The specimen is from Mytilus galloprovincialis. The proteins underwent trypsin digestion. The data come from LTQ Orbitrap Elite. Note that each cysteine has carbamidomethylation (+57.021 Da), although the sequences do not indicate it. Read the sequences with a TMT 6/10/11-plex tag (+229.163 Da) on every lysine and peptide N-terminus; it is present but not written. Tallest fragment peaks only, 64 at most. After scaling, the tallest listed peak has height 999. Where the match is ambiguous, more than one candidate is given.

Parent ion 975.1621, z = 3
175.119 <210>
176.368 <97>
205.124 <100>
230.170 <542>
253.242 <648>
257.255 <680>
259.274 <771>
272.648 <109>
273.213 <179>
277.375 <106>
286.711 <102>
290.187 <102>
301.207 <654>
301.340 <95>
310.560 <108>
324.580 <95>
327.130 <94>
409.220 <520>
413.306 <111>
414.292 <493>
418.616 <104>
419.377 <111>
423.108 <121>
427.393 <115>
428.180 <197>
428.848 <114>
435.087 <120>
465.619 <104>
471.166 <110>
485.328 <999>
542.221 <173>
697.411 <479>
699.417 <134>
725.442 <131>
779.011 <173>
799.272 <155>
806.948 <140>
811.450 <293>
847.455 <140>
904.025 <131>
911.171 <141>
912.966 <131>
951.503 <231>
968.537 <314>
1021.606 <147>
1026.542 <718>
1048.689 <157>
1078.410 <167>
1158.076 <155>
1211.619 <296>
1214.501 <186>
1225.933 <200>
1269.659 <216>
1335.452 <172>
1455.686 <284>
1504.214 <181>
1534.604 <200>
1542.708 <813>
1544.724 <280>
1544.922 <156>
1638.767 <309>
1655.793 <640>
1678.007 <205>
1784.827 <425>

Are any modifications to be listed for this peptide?
No modifications to list.

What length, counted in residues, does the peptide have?
Length: 22 residues.

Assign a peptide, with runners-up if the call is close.
AIAPDNTNIEISEDQDSKDAYR
Probability correct: 99%

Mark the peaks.
* 175.119 = y1
* 409.220 = y3
* 968.537 = y6
* 1211.619 = y8
* 1455.686 = y10
* 1542.708 = y11
* 1655.793 = y12
* 301.207 = b1
* 414.292 = b2
* 485.328 = b3
* 697.411 = b5
* 811.450 = b6
* 1026.542 = b8
* 951.503 = y6-NH3
* 1638.767 = y12-NH3
* 273.213 = a1
* 327.130 = PDN internal
* 428.180 = PDNT internal
* 542.221 = PDNTN internal
* 230.170 = whole tag

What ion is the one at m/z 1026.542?
The ion b8 gives the peak at m/z 1026.542; it corresponds to the first 8 residues (AIAPDNTN), charge 1+.

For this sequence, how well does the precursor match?
We calculate m/z 975.1610, so the error is +1.1 ppm.